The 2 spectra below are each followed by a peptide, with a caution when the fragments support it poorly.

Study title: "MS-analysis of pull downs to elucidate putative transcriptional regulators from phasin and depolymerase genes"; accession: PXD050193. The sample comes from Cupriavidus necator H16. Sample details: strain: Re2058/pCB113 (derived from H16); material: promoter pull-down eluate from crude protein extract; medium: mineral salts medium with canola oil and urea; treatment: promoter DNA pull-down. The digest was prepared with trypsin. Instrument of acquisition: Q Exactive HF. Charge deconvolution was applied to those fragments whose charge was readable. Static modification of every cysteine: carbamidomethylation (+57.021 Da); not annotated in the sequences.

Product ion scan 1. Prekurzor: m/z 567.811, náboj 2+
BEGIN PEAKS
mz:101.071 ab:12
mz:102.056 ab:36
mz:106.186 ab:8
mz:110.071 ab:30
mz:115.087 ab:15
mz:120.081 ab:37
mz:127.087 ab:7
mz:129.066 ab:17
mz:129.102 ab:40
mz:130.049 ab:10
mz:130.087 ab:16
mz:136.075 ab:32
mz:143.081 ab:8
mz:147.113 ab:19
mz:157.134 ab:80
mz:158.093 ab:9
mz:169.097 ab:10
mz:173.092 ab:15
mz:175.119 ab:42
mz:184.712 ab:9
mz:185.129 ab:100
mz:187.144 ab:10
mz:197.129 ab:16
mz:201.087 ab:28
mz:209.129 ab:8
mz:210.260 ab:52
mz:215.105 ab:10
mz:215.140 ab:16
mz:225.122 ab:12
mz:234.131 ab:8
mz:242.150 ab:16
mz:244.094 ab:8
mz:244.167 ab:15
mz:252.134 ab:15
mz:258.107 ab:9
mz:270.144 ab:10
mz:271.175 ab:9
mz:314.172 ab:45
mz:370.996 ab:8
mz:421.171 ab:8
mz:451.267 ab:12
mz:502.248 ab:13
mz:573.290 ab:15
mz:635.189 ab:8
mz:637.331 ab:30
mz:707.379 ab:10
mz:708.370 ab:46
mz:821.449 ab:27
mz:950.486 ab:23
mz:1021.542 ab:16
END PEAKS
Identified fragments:
175.12 → y1 +R
451.27 → y3 +YL
637.33 → y5 +GQ[+0.9840]
708.37 → y6 +A
821.45 → y7 +I
950.49 → y8 +E
1021.54 → y9 +A
185.13 → b2 +IA
314.17 → b3 +E
158.09 → y1-NH3
271.18 → y2-NH3
157.13 → a2
101.07 → int(AG-CO)
129.07 → int(AG)
173.09 → int(AE-CO)
201.09 → int(AE)
242.15 → int(IAG)
258.11 → int(AGQ[+0.9840])
421.17 → int(AGQ[+0.9840]Y)
102.06 → E immonium
136.08 → Y immonium
What it could be:
1) IAEIAGQ[+0.9840]YLR [75%]
2) LAEIAGQ[+0.9840]YLR [20%]
The I/L forms fit the peaks equally well.

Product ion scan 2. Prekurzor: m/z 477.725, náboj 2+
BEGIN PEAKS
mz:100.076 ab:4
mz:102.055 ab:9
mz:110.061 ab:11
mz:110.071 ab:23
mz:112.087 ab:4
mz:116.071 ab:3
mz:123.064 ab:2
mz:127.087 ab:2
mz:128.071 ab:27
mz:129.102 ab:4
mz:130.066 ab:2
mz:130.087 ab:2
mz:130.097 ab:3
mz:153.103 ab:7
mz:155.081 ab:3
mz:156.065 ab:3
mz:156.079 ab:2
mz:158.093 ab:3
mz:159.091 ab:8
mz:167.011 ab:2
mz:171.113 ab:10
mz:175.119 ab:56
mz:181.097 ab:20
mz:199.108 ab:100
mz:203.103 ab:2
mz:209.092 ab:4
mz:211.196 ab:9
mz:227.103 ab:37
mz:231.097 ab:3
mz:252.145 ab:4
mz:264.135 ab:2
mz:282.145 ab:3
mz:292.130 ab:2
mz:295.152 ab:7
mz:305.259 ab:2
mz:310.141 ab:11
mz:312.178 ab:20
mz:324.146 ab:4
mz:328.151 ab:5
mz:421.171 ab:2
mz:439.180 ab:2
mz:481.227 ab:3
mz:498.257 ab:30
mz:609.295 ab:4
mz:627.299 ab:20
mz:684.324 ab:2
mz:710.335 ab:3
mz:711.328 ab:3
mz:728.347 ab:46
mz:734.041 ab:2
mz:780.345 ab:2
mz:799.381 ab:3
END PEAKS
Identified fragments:
175.12 → y1 +R
312.18 → y2 +H
498.26 → y3 +W
627.30 → y4 +E
728.35 → y5 +T
799.38 → y6 +A
156.07 → b1 +[+26.0157]-E
227.10 → b2 +A
328.15 → b3 +T
158.09 → y1-NH3
295.15 → y2-NH3
481.23 → y3-NH3
609.30 → y4-H2O
710.34 → y5-H2O
711.33 → y5-NH3
209.09 → b2-H2O
310.14 → b3-H2O
439.18 → b4-H2O
128.07 → a1
199.11 → a2
203.10 → int(TE-CO)
231.10 → int(TE)
324.15 → int(WH)
102.06 → E immonium
110.07 → H immonium
112.09 → R-NH3 immonium
159.09 → W immonium
What it could be:
1) [+26.0157]-EATEWHR [90%]
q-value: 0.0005